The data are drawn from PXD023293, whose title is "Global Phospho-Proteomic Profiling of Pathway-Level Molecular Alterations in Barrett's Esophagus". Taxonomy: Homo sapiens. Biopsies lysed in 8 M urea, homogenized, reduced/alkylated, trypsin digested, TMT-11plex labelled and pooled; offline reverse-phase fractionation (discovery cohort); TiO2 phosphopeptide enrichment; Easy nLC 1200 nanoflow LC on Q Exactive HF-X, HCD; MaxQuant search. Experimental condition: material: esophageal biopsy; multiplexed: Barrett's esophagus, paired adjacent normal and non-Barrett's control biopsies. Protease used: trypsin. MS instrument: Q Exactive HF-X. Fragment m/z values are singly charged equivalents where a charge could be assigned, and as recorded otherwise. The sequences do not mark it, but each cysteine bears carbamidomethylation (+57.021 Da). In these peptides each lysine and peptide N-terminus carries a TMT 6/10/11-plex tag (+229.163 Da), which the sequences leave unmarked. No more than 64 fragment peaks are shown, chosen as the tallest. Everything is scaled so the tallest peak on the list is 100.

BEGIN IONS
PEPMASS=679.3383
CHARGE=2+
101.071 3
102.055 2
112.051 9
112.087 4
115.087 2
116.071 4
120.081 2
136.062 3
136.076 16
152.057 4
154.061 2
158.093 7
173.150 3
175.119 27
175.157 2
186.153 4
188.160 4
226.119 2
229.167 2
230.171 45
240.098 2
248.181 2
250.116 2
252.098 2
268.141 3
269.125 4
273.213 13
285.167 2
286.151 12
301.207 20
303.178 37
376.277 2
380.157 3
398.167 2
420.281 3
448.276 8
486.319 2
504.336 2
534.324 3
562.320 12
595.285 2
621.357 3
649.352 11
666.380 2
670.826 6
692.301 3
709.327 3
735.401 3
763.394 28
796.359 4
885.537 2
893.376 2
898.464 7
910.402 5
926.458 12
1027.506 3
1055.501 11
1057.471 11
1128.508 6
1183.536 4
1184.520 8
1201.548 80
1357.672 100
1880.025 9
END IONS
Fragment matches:
101.071,Q immonium
102.055,E immonium
112.087,R-NH3 immonium
120.081,F immonium
136.076,Y immonium
158.093,y1-NH3+
175.119,y1+
230.171,whole tag
273.213,a1+
285.167,y2-H2O+
286.151,y2-NH3+
301.207,b1+
303.178,y2+
420.281,a2+
448.276,b2+
534.324,a3+
562.320,b3+
595.285,y4+
621.357,a4+
649.352,b4+
670.826,parent-NH3++
692.301,y5-NH3+
709.327,y5+
735.401,a5+
763.394,b5+
796.359,y6+
893.376,y7-NH3+
898.464,a6+
910.402,y7+
926.458,b6+
1027.506,a7+
1055.501,b7+
1057.471,y8+
1357.672,parent+
Possible identities: {"AFNSNYEQR": 0.99}
PTMs: only the fixed ones
Theoretical neutral mass: 1356.6625 Da
Matched intensity: 71%
Backbone bonds with an ion: 8 of 8
Protein: Brefeldin A-inhibited guanine nucleotide-exchange protein 2 (ARFGEF2, Q9Y6D5)
Location: 1627-1635
Taxon: Homo sapiens
Observed mass: 1356.662 Da
Stretches of unproven order: none